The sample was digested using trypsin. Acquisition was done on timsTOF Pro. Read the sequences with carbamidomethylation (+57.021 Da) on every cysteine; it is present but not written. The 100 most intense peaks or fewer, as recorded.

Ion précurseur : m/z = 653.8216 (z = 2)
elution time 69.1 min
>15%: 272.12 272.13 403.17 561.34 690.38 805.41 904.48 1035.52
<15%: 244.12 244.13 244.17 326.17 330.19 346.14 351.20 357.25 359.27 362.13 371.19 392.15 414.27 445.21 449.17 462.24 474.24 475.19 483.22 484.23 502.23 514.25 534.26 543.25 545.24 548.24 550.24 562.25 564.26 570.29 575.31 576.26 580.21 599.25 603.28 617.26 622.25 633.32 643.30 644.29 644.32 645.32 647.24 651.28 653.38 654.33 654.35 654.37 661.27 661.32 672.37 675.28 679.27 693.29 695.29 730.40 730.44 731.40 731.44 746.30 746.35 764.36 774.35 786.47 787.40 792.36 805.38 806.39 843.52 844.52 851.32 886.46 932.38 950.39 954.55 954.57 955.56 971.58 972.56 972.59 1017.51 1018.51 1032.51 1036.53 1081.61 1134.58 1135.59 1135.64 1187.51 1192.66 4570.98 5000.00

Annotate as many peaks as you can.
244.17 y2 +PK, 357.25 y3 +L, 414.27 y4 +G, 561.34 y5 +F, 690.38 y6 +E, 805.41 y7 +D, 904.48 y8 +V, 1035.52 y9 +M, 1134.58 y10 +V, 272.12 b3 +DGV, 403.17 b4 +M, 502.23 b5 +V, 617.26 b6 +D, 746.30 b7 +E, 950.39 b9 +FG, 672.37 y6-H2O, 787.40 y7-H2O, 886.46 y8-H2O, 1017.51 y9-H2O, 484.23 b5-H2O, 599.25 b6-H2O, 932.38 b9-H2O, 244.13 a3, 474.24 a5, 330.19 internal VMV, 346.14 internal MVD, 392.15 internal DEF, 445.21 internal VMVD, 449.17 internal DEFG, 475.19 internal MVDE, 1018.51 y9-H2O isotope, 1135.59 y10 isotope

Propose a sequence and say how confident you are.
DGVMVDEFGLPK
P(correct): 99%
Other contenders: none

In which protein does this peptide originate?
Charged multivesicular body protein 5 (EDS130_LOCUS38397, A0A815NAS6, Adineta ricciae), residues 205 to 216; the same sequence is also encoded elsewhere (other genes: 2).

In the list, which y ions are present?
y2, y3, y4, y5, y6, y7, y8, y9 and y10.

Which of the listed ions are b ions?
b3, b4, b5, b6, b7 and b9.

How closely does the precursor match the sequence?
Calculated m/z 653.8210 implies an error of +0.9 ppm.